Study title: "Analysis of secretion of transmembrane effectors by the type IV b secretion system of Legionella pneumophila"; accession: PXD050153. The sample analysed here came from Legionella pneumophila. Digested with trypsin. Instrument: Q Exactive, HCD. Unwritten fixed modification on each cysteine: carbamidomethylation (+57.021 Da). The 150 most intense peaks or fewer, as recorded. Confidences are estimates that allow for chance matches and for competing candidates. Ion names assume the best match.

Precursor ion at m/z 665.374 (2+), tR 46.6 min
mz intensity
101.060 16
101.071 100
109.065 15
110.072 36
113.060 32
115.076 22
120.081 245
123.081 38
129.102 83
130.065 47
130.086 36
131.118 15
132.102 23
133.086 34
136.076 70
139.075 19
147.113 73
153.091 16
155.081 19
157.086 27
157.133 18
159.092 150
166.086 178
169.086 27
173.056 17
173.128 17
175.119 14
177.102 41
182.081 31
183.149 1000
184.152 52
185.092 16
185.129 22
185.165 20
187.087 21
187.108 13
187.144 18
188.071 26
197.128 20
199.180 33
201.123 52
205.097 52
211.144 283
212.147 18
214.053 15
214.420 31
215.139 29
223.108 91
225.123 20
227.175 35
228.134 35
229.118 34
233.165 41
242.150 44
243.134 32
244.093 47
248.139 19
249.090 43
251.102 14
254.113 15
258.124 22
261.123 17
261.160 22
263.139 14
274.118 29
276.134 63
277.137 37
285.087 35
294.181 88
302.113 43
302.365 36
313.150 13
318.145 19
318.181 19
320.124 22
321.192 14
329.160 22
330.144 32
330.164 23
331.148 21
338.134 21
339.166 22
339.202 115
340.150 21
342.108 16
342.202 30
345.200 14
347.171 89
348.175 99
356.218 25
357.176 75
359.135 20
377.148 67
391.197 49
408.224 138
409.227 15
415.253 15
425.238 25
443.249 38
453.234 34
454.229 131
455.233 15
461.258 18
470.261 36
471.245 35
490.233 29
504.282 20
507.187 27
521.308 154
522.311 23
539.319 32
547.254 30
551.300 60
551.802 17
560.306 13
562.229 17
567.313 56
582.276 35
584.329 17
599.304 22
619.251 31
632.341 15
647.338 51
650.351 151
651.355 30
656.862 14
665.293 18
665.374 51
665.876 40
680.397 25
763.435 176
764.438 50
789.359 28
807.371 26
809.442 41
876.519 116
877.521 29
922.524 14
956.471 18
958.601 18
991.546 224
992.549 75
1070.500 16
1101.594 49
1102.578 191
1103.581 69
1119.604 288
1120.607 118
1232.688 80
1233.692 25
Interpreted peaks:
147.113  y1 +K
294.181  y2 +F
408.224  y3 +N
521.308  y4 +L
650.351  y5 +E
763.435  y6 +L
876.519  y7 +L
991.546  y8 +D
1119.604  y9 +Q
560.306  y9^2
1232.688  y10 +I
211.144  b2 +PI
339.202  b3 +Q
454.229  b4 +D
567.313  b5 +L
680.397  b6 +L
809.442  b7 +E
922.524  b8 +L
129.102  y1-18
130.086  y1-17
391.197  y3-17
504.282  y4-17
632.341  y5-18
1101.594  y9-18
1102.578  y9-17
551.300  y9-18^2
321.192  b3-18
183.149  a2
539.319  a5
656.862  precursor-17^2
665.374  precursor^2
199.180  int. LL-28
201.123  int. DL-28
215.139  int. LE-28
225.123  int. LE-18
227.175  int. LL
228.134  int. LN
229.118  int. DL
242.150  int. IQ
243.134  int. LE
244.093  int. QD
342.202  int. DLL
356.218  int. LLE
357.176  int. IQD
470.261  int. IQDL
471.245  int. DLLE
101.071  Q immonium
120.081  F immonium
184.152  a2 iso1
212.147  b2 iso1
409.227  y3 iso1
455.233  b4 iso1
522.311  y4 iso1
551.802  y9-18^2 iso1
651.355  y5 iso1
665.876  precursor^2 iso1
764.438  y6 iso1
877.521  y7 iso1
992.549  y8 iso1
1103.581  y9-17 iso1
1120.607  y9 iso1
1233.692  y10 iso1
Putative IDs:
1) PIQDLLELNFK: 0.99
Share of listed intensity explained: 66%
Cleavages seen: 10 of 10
From protein: Uncharacterized protein (JBJ86_15540, A0AAN5T2N2)
Precursor neutral mass: 1328.733 Da